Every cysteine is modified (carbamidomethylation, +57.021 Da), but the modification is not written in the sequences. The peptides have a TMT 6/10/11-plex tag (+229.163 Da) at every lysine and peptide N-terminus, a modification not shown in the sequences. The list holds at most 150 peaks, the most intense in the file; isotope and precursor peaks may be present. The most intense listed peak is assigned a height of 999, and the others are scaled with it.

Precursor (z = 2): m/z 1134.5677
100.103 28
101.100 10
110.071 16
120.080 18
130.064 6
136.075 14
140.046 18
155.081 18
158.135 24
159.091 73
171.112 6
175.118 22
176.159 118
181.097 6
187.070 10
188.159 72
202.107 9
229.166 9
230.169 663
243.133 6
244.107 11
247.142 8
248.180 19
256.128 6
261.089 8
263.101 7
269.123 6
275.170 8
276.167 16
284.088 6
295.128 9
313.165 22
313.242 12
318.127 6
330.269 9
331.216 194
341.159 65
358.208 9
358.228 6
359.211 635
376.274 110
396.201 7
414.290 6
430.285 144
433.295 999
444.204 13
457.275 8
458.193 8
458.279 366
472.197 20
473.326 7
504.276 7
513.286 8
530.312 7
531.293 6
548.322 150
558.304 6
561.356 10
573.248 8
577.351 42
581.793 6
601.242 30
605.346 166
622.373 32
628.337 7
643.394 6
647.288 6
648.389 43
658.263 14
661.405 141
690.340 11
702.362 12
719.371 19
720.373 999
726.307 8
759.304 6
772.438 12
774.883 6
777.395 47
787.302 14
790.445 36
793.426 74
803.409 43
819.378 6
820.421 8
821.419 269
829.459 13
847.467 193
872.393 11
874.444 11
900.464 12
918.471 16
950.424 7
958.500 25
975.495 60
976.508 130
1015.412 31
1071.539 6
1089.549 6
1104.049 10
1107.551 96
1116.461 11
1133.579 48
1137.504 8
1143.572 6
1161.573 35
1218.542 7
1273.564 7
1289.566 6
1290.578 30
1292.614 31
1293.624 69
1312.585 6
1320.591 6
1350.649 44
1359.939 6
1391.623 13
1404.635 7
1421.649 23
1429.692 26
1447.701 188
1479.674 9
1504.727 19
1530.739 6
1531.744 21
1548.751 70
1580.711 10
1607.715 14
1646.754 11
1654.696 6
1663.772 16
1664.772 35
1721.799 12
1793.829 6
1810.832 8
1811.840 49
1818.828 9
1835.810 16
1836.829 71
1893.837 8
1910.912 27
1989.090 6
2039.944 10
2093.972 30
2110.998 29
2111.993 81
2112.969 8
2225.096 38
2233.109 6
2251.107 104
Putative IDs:
* EVFDTPGWMEGELDGK	secure, 99%
Mods: only the fixed ones | Precursor mass error: +1.0 ppm | Intensity explained: 81% | Backbone bonds with an ion: 15 of 15 | Neutral mass: 2267.121 Da
Marked peaks: 120.08 imm. F, 155.08 int(PG), 159.09 imm. W, 187.07 int(EG), 230.17 intact tag, 243.13 int(EL), 244.11 int(GW), 247.14 int(VF), 256.13 int(TPG), 261.09 int(ME), 263.10 int(FD), 318.13 int(WM), 331.22 a1, 341.16 int(PGW), 359.21 b1, 376.27 y1, 430.29 a2, 433.30 y2, 458.28 b2, 472.20 int(PGWM), 530.31 y3-H2O, 531.29 y3-NH3, 548.32 y3, 577.35 a3, 601.24 int(PGWME), 605.35 b3, 643.39 y4-H2O, 658.26 int(PGWMEG), 661.41 y4, 702.36 b4-H2O, 720.37 b4, 772.44 y5-H2O, 774.88 y12²⁺, 790.45 y5, 793.43 a5, 803.41 b5-H2O, 821.42 b5, 829.46 y6-H2O, 847.47 y6, 900.46 b6-H2O, 918.47 b6, 958.50 y7-H2O, 975.50 b7, 976.51 y7, 1089.55 y8-H2O, 1107.55 y8, 1133.58 a8, 1161.57 b8, 1292.61 b9, 1293.62 y9, 1350.65 y10, 1421.65 b10, 1429.69 y11-H2O, 1447.70 y11, 1530.74 y12-H2O, 1548.75 y12, 1607.72 b12, 1646.75 y13-NH3, 1663.77 y13, 1793.83 y14-NH3, 1810.83 y14, 1835.81 b14

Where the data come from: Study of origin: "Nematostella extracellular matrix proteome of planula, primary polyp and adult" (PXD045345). Sample species: Nematostella vectensis. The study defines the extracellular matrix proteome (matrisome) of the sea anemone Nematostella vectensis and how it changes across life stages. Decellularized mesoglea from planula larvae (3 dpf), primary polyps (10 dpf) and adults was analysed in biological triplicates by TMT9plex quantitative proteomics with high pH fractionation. Recorded for this sample: material: decellularized mesoglea (extracellular matrix). Proteins were proteolysed with trypsin. Note that the instrument was Q Exactive.